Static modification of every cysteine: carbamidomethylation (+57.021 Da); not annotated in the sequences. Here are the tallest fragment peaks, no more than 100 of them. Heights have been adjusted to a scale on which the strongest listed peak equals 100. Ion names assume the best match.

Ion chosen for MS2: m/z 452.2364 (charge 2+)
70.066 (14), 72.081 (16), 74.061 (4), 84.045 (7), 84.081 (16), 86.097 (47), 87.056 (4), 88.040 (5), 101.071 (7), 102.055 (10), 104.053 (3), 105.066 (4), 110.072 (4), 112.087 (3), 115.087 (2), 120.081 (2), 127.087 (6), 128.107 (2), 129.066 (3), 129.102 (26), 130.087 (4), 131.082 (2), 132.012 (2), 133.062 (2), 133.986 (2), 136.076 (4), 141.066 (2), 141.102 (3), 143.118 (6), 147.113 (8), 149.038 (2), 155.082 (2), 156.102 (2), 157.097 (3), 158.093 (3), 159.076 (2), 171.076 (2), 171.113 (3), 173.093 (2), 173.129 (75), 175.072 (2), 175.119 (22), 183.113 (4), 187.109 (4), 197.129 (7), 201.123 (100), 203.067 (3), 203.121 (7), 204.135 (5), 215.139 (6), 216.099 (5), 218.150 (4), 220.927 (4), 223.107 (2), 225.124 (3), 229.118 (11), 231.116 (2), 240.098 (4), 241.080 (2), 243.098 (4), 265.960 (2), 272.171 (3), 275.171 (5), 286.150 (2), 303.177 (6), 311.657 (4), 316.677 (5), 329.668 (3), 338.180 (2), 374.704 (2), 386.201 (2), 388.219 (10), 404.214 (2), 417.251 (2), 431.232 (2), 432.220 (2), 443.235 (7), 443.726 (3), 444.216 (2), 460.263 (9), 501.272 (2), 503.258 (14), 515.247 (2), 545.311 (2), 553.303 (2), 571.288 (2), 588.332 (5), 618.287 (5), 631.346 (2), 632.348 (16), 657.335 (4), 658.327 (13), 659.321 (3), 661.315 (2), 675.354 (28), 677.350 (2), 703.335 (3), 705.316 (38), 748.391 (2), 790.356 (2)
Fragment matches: {"175.119": "y(1) +R", "460.263": "y(3) +NK[Carbamyl]", "675.354": "y(5) +SQ", "338.180": "y(5)(2+)", "229.118": "b(2) +DI", "158.093": "y(1)-17", "286.150": "y(4)-17(2+)", "658.327": "y(5)-17", "329.668": "y(5)-17(2+)", "88.040": "a(1)", "201.123": "a(2)", "443.235": "p-18(2+)", "443.726": "p-17(2+)", "84.045": "Q-17 immonium", "86.097": "L/I immonium", "87.056": "N immonium", "101.071": "Q immonium", "112.087": "R-17 immonium"}
Peptide matches:
#1 DISQNK[Carbamyl]R (confidence 85%)
PTMs: carbamylation on K6; Theoretical neutral mass: 902.4570 Da; Share of listed intensity explained: 37%; Cleavages seen: 3 of 6; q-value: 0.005; Order not shown by the fragments: D1-I2, S3-Q4, N5-K6

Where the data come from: Species sampled: Homo sapiens. Digested with trypsin. Instrument used: Q Exactive HF. Fragmentation used: HCD.